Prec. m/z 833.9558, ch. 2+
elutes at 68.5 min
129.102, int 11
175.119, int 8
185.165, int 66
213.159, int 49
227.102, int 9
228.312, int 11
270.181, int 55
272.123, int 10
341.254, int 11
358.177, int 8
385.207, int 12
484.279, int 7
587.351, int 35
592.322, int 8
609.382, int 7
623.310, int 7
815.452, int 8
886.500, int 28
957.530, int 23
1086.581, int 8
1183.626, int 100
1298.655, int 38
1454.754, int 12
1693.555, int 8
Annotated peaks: y1 +R = 175.12; y5 = 587.35; y7 +LD = 815.45; y8 +A = 886.50; y9 +A = 957.53; y10 +E = 1086.58; y11 +P = 1183.63; y11^2 = 592.32; y12 +D = 1298.66; y14 +GV = 1454.75; b2 +VL = 213.16; b3 +G = 270.18; b5 +VD = 484.28; a2 = 185.17; internal-PE = 227.10; internal-GVD = 272.12; internal-LGVD = 385.21
Potential peptides:
  VLGVDPEAALDGLIER | secure, 99%
Mods: none
Calculated mass: 1665.8938 Da
Bonds covered: 10 of 15
Species: Caulobacter vibrioides

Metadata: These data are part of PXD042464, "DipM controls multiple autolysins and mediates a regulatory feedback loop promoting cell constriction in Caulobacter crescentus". The sample was obtained from Caulobacter vibrioides. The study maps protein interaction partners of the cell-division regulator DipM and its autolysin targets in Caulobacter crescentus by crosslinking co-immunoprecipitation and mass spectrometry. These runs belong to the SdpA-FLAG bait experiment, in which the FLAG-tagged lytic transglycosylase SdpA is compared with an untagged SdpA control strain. Experimental condition: strain: NA1000 derivative; material: cells; extract: anti-FLAG co-immunoprecipitation after formaldehyde crosslinking. Peptides were generated by digestion with trypsin. Recorded with HCD fragmentation (instrument: Q Exactive Plus).